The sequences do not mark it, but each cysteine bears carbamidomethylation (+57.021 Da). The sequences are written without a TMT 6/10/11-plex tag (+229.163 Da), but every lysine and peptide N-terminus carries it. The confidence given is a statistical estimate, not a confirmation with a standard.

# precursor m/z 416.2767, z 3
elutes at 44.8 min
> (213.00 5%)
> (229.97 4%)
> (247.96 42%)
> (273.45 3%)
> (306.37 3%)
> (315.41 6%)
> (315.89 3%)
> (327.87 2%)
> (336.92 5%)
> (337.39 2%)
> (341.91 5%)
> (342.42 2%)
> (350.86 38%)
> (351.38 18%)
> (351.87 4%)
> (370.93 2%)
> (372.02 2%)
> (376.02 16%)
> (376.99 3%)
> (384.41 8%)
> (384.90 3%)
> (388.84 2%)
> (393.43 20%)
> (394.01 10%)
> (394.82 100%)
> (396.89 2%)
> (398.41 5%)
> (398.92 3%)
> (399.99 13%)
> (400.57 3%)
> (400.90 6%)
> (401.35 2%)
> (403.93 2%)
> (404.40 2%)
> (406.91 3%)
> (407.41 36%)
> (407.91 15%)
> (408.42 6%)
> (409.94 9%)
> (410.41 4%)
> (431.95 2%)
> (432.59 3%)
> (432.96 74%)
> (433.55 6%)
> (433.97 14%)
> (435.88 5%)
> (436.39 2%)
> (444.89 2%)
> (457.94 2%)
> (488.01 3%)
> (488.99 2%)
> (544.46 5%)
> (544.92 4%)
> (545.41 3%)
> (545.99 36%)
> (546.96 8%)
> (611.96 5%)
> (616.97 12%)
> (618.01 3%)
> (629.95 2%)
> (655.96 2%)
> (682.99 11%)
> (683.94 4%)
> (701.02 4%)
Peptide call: MIARLGK (long shot, 30%) or SNIRLGK selected as M+1 (long shot, 20%)
Precursor neutral mass: 1245.808 Da
Fragment annotation, taking the likeliest candidate: {"y_2": 432.96, "b_4²⁺": 350.86, "b_5²⁺": 407.41, "y_3": 545.99, "y_1": 376.02, "y_3 isotope": 546.96, "y_1 isotope": 376.99}

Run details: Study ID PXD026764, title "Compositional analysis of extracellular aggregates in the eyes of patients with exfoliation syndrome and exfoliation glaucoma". Material from Homo sapiens was analysed. Conditions of this sample: material: lens capsule; fraction: 29% acetonitrile elution step. The digest was prepared with trypsin. Precursors were fragmented using CID; instrument: Orbitrap Fusion. Fragment m/z values are accurate only to about 0.5.